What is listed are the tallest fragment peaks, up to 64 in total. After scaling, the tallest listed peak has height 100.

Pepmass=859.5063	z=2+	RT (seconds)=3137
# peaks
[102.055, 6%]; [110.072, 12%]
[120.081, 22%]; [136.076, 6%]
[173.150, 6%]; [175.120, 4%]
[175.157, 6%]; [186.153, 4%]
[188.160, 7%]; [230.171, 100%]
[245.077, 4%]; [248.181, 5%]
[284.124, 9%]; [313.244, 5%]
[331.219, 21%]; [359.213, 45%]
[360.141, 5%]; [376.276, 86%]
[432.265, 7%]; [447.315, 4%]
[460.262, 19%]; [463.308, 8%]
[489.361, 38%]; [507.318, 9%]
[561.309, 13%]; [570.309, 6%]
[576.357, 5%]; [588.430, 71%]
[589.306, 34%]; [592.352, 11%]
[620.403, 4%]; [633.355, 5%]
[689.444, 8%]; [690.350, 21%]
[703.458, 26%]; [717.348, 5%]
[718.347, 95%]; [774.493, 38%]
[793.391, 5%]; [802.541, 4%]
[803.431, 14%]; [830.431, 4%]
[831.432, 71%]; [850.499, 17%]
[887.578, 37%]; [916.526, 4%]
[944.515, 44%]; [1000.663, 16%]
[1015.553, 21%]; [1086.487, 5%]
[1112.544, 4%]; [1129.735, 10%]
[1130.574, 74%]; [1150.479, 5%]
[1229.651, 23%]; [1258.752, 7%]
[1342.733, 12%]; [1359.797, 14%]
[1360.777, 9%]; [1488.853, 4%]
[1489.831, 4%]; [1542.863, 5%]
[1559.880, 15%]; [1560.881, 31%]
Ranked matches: {"(+229.16)-ETEEILADVLK(+229.16)": "almost certain, 99%"}
Calculated mass: 1716.9915 Da
Mass error: +3.8 ppm
Matched intensity: 78%
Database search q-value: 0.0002
Protein match: Eukaryotic translation initiation factor 6 (EIF6, P56537)
Position in protein: 124-134
Neutral mass: 1716.998 Da
Assigned peaks: 102.055 (immonium E); 230.171 (whole tag); 331.219 (a1); 359.213 (b1); 360.141 (internal TEE); 376.276 (y1); 432.265 (a2); 460.262 (b2); 489.361 (y2); 561.309 (a3); 588.430 (y3); 589.306 (b3); 690.350 (a4); 703.458 (y4); 718.347 (b4); 774.493 (y5); 831.432 (b5); 850.499 (precursor-H2O++); 887.578 (y6); 916.526 (a6); 944.515 (b6); 1000.663 (y7); 1015.553 (b7); 1130.574 (b8); 1229.651 (b9); 1258.752 (y9); 1342.733 (b10); 1359.797 (y10)

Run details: Species of origin: Homo sapiens. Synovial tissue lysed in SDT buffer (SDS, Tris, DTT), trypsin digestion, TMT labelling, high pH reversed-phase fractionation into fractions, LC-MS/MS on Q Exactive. Conditions of this sample: run type: fraction series; material: synovial tissue; mixed groups: rheumatoid arthritis pools and osteoarthritis pools; extract: high pH reversed-phase peptide fraction. The peptides result from digestion with trypsin. Mass spectrometer Q Exactive, fragmentation HCD.